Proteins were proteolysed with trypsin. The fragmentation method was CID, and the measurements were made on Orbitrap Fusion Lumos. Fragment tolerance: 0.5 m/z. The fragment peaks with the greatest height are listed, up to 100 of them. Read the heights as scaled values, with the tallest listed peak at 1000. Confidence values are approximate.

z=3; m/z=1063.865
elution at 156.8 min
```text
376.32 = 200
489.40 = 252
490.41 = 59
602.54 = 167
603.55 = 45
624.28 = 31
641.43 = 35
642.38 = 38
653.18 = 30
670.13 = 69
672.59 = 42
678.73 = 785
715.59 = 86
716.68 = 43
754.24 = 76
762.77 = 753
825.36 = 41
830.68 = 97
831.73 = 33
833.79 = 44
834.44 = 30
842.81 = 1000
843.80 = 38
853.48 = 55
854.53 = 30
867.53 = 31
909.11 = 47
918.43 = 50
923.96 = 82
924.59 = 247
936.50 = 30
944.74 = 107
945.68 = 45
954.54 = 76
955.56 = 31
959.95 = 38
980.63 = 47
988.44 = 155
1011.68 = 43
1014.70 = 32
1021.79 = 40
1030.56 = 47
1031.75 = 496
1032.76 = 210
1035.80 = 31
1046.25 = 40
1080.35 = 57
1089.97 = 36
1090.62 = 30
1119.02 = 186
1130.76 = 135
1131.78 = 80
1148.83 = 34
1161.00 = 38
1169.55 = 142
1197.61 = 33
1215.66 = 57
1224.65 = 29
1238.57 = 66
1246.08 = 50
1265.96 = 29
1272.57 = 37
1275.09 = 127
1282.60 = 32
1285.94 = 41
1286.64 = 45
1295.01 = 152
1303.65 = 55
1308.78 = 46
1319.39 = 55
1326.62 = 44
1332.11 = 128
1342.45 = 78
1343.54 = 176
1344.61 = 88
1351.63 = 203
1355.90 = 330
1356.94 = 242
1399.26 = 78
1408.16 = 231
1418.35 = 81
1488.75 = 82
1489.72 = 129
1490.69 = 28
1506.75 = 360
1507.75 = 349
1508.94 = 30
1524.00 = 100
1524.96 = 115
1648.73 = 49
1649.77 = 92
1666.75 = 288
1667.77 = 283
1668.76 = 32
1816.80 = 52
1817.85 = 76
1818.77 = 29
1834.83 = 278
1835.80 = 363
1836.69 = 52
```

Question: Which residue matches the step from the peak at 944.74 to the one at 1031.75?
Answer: The interval measures 87.01 and matches serine (S), residue mass 87.03.

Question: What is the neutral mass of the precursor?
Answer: 3188.573 Da, which is the difference m/z − 1.00728 multiplied by 3.

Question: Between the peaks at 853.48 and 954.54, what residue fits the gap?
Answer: Spacing 101.06 -> threonine (T), residue mass 101.05.

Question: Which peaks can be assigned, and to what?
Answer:
376.32  y1 +K[TMT6plex]
489.40  y2 +L
602.54  y3 +L
715.59  y4 +L
830.68  y5 +D
944.74  y6 +N
1031.75  y7 +S
1130.76  y8 +V
1355.90  y10 +PQ
678.73  y10 2+
1524.00  y12 +PA
762.77  y12 2+
842.81  y13 2+ +C[Carbamidomethyl]
923.96  y14 2+ +Y
988.44  y16 2+ +GA
1119.02  y19 2+ +GGM[Oxidation]
1169.55  y20 2+ +T
1275.09  y22 2+ +PN
1332.11  y24 2+ +GG
642.38  b7
853.48  b9 +PN
954.54  b10 +T
1215.66  b13 +GGM[Oxidation]
1272.57  b14 +G
1343.54  b15 +A
1506.75  b16 +Y
1666.75  b17 +C[Carbamidomethyl]
1834.83  b19 +PA
1030.56  b21 2+ +PQ
1014.70  y7-NH3
624.28  b7-H2O
936.50  b10-H2O
1197.61  b13-H2O
1326.62  b15-NH3
1488.75  b16-H2O
1489.72  b16-NH3
1648.73  b17-H2O
1816.80  b19-H2O
1817.85  b19-NH3
1295.01  b26 2+ or y23-NH3 2+
490.41  y2 13C
603.55  y3 13C
716.68  y4 13C
831.73  y5 13C
854.53  b9 13C
945.68  y6 13C
955.56  b10 13C
1032.76  y7 13C
1131.78  y8 13C
1344.61  b15 13C
1356.94  y10 13C
1490.69  b16-NH3 13C
1507.75  b16 13C
1524.96  y12 13C
1667.77  b17 13C
1818.77  b19-NH3 13C
1835.80  b19 13C

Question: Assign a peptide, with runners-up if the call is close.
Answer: LLEGDGGPNTGGM[Oxidation]GAYC[Carbamidomethyl]PAPQVSNDLLLK[TMT6plex] [secure]

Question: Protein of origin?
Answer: Trifunctional purine biosynthetic protein adenosine-3 (GART, P22102), residues 221 to 249.

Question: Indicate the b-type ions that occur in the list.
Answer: b7, b9, b10, b13, b14, b15, b16, b17, b19 and b21.

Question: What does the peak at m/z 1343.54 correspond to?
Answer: The ion b15 accounts for m/z 1343.54: the first 15 residues (LLEGDGGPNTGGMGA), charge 1+.